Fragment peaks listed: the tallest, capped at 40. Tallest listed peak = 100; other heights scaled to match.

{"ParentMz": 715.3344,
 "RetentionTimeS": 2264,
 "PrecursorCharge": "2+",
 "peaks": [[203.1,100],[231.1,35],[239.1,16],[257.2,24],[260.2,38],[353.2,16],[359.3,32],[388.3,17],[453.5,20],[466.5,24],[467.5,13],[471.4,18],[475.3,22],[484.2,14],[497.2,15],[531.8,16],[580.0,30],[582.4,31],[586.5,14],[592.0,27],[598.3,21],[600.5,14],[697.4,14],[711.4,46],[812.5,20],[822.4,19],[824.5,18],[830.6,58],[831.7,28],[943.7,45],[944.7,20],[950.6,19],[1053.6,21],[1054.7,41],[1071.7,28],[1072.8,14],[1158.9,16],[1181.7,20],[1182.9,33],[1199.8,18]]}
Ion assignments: y4 = 471.4; y5 = 586.5; y7 = 830.6; y8 = 943.7; y9 = 1071.7; y10 = 1199.8; b2 = 231.1; b3 = 359.3; b5 = 600.5; y4-H2O = 453.5; y7-H2O = 812.5; y9-H2O = 1053.6; y10-H2O = 1181.7; b5-H2O = 582.4; a2 = 203.1; b6-H2O or y6-H2O = 697.4; y7 13C = 831.7; y8 13C = 944.7; y9 13C = 1072.8
Candidates, best first:
- VMQQIDEDHTLT	99%
Mods: none
Elemental formula: C59H96N16O23S
Calculated mass: 1428.6555 Da
Error: -0.9 ppm
Matched intensity: 53%
Bond coverage: 6 of 11
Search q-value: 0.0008
Precursor neutral mass: 1428.654 Da
Residues whose order the peaks leave open: V1-M2, D6-E7, H9-T12

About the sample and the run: Taxonomy: Arabidopsis thaliana. Sample details: genotype: DCS4 overexpression (Flag tag); treatment: immunoprecipitation bait DCS4 (Flag tag). Digestion was done with trypsin. Fragment spectra were generated by HCD and measured on Orbitrap Fusion. Fragments were measured at unit resolution, so match them within 0.5 m/z.